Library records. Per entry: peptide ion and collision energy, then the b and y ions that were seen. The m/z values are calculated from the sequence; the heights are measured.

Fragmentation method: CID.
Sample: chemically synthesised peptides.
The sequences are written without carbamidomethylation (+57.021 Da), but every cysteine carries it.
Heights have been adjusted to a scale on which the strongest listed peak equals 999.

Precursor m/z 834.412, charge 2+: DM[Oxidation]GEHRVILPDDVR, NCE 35
263.070	3	b_2
274.187	495	y_2
320.091	3	b_3
389.214	123	y_3
414.235	5	y_7++
421.185	2	b_7++
449.134	2	b_4
463.769	4	y_8++
504.241	4	y_4
586.193	9	b_5
601.294	37	y_5
610.349	247	y_10++
640.309	13	b_11++
674.870	9	y_11++
697.822	21	b_12++
703.381	44	y_12++
714.378	34	y_6
742.294	30	b_6
747.356	40	b_13++
776.899	999	y_13++
827.462	20	y_7
841.362	11	b_7
926.531	43	y_8
954.446	24	b_8
1067.530	37	b_9
1082.632	9	y_9
1164.583	25	b_10
1219.691	1	y_10
1279.610	215	b_11
1394.637	612	b_12
1405.755	3	y_12
1493.705	23	b_13

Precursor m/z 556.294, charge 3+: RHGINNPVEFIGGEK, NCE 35
167.092	3	y_3++
176.098	1	b_3++
232.640	8	b_4++
252.145	4	y_5++
276.155	11	y_2
289.662	42	b_5++
294.167	48	b_2
333.177	59	y_3
346.683	442	b_6++
351.189	21	b_3
390.198	161	y_4
390.200	161	y_7++
439.735	8	y_8++
444.744	463	b_8++
464.273	73	b_4
488.261	544	y_9++
503.282	87	y_5
509.265	440	b_9++
545.282	231	y_10++
578.316	85	b_5
582.799	129	b_10++
602.304	34	y_11++
639.341	133	b_11++
650.351	313	y_6
658.846	25	y_12++
667.852	30	b_12++
687.357	27	y_13++
692.359	331	b_6
696.363	23	b_13++
755.886	11	y_14++
779.393	999	y_7
789.411	9	b_7
878.462	87	y_8
888.480	21	b_8
975.515	141	y_9
1017.522	7	b_9
1089.557	11	y_10
1164.591	1	b_10
1203.600	3	y_11

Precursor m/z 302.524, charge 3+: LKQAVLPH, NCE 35
127.068	4	y_2++
156.077	323	y_1
183.610	59	y_3++
221.145	72	b_4++
233.145	79	y_4++
242.186	25	b_2
253.130	250	y_2
268.663	17	y_5++
270.679	530	b_5++
327.221	105	b_6++
332.692	24	y_6++
366.214	999	y_3
370.245	27	b_3
375.747	21	b_7++
396.740	372	y_7++
441.282	127	b_4
465.282	84	y_4
536.319	2	y_5
540.350	45	b_5
653.434	1	b_6
664.378	1	y_6

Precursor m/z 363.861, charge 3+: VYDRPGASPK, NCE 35
147.113	2	y_1
201.621	1	y_4++
244.166	2	y_2
263.139	103	b_2
267.637	6	b_4++
278.658	9	y_6++
316.164	2	b_5++
331.198	6	y_3
344.674	2	b_6++
356.709	41	y_7++
378.166	2	b_3
380.193	1	b_7++
402.235	1	y_4
414.222	999	y_8++
423.709	1	b_8++
459.256	1	y_5
472.235	4	b_9++
495.754	755	y_9++
534.267	3	b_4
556.309	4	y_6
712.410	1	y_7
759.378	1	b_7
846.410	1	b_8

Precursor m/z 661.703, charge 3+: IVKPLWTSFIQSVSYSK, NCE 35
199.108	12	y_3++
213.160	52	b_2
234.145	92	y_2
276.199	17	b_5++
292.158	15	y_5++
341.255	76	b_3
369.239	48	b_6++
397.208	357	y_3
399.703	171	y_7++
419.763	71	b_7++
438.307	68	b_4
456.245	229	y_8++
463.279	135	b_8++
484.240	639	y_4
529.779	197	y_9++
536.813	303	b_9++
551.392	91	b_5
573.295	154	y_10++
583.309	414	y_5
593.355	579	b_10++
623.819	235	y_11++
670.341	625	y_6
700.900	150	b_12++
737.471	199	b_6
750.435	170	b_13++
773.401	22	y_13++
798.399	999	y_7
838.519	158	b_7
875.482	80	b_15++
885.975	425	y_15++
911.483	446	y_8
918.998	169	b_16++
925.551	136	b_8
935.509	63	y_16++
1058.552	262	y_9
1072.619	128	b_9
1145.584	85	y_10
1185.703	143	b_10
1246.631	9	y_11
1400.794	8	b_12

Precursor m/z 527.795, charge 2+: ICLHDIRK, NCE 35
266.166	2	y_4++
274.122	322	b_2
303.214	91	y_2
320.150	7	b_5++
334.696	49	y_5++
387.206	115	b_3
391.238	193	y_6++
416.298	999	y_3
454.742	258	b_7++
471.253	598	y_7++
531.325	31	y_4
639.292	825	b_5
668.384	593	y_5
752.376	105	b_6
781.468	681	y_6
908.477	164	b_7
941.499	32	y_7

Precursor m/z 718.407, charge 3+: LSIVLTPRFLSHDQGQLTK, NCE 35
245.155	11	y_4++
248.160	5	y_2
314.207	60	b_3
337.695	3	y_6++
361.245	31	y_3
395.209	61	y_7++
413.276	83	b_4
463.738	29	y_8++
507.254	28	y_9++
514.319	37	b_9++
526.360	19	b_5
546.325	39	y_5
614.377	82	b_11++
627.408	43	b_6
637.330	131	y_11++
674.383	140	y_6
682.906	177	b_12++
724.460	15	b_7
740.420	66	b_13++
763.907	289	y_13++
789.410	43	y_7
804.449	39	b_14++
814.431	664	y_14++
832.960	39	b_15++
870.973	989	y_15++
880.561	26	b_8
920.507	999	y_16++
926.469	49	y_8
977.049	239	y_17++
1004.055	34	b_18++
1013.501	49	y_9
1020.565	232	y_18++
1027.630	56	b_9
1126.585	7	y_10
1140.714	30	b_10
1227.746	10	b_11
1273.654	11	y_11
1364.805	2	b_12
1429.755	5	y_12

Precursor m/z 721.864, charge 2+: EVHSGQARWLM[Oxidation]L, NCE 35
229.118	9	b_2
279.137	138	y_2
319.648	4	b_6++
355.167	7	b_7++
366.177	141	b_3
392.221	50	y_3
403.223	6	y_6++
433.217	8	b_8++
453.209	55	b_4
467.252	7	y_7++
495.763	6	y_8++
510.231	34	b_5
526.257	30	b_9++
539.279	14	y_9++
578.301	75	y_4
582.799	172	b_10++
607.809	999	y_10++
638.289	140	b_6
656.317	436	b_11++
657.343	506	y_11++
709.326	69	b_7
734.402	90	y_5
805.439	145	y_6
865.427	103	b_8
933.497	59	y_7
990.519	287	y_8
1051.507	57	b_9
1077.551	410	y_9
1164.591	195	b_10
1214.610	37	y_10
1311.626	2	b_11
1313.678	2	y_11